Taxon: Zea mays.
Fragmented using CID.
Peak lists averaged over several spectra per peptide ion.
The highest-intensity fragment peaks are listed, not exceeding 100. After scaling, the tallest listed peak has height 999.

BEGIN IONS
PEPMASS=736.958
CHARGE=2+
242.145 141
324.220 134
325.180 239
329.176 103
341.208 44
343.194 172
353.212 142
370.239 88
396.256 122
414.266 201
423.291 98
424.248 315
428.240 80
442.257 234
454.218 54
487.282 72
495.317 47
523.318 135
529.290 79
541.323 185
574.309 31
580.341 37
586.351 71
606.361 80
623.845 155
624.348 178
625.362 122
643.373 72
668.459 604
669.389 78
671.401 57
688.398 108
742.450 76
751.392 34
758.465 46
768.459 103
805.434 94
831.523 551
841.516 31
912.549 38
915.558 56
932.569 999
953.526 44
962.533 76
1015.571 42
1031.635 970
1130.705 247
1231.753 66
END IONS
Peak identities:
- y8, 932.569
- y9, 1031.635
- y6, 668.459
- y7, 831.523
- b5-H2O, 424.248
- y10, 1130.705
- b4-H2O, 325.180
- b5, 442.257
- a5, 414.266
- b6, 541.323
- b4, 343.194
- b3, 242.145
- b6-H2O, 523.318
- internal PLL, 324.220
- internal GATV, 329.176
- internal PLLV, 423.291
- b8, 805.434
- y12-NH3²⁺, 643.373
- internal YPLL, 487.282
- y11, 1231.753
- y13-H2O²⁺, 671.401
- b10, 1015.571
Sequences that fit: {"LGATVVTYPLLVVK": "firm"}
Formula: C71H121N15O18
Explained intensity: 74%
Residues the ladder does not order: L1-A3, P9-L10, L11-K14